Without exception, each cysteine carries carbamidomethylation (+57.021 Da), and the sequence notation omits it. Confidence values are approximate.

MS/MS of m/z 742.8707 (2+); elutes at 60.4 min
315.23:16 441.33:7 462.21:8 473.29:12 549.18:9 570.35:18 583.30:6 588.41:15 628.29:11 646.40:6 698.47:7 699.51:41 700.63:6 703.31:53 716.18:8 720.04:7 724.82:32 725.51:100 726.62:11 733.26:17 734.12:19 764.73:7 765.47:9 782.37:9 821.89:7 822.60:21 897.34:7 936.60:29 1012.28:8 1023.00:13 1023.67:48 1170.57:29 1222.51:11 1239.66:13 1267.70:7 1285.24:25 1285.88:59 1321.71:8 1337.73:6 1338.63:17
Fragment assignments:
822.60  y7
936.60  y8
1023.67  y9
1170.57  y10
1285.88  y11
315.23  b3
462.21  b4
549.18  b5
1267.70  y11-18
698.47  y12-18(2+)
646.40  b6-17
734.12  precursor-18(2+)
Ranking:
* AQDFSNLDDNIVK(+6.02), 0.90
Modified residues: a heavy SILAC label on K13
Molecular formula: C57[13C]6H99N17O24
Cleavages seen: 5 of 12
Taxon: Saccharomyces cerevisiae
Neutral mass: 1483.727 Da

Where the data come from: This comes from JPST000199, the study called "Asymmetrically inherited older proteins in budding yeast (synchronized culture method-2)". Source organism: Saccharomyces cerevisiae. Conditions of this sample: run type: fraction series; material: daughter cells; time: one synchronized cell cycle from virgin G1 cells; fraction: 1. enzyme=trypsin. Spectra were acquired on LTQ Orbitrap. Low-resolution MS/MS; allow 0.5 m/z on fragment masses.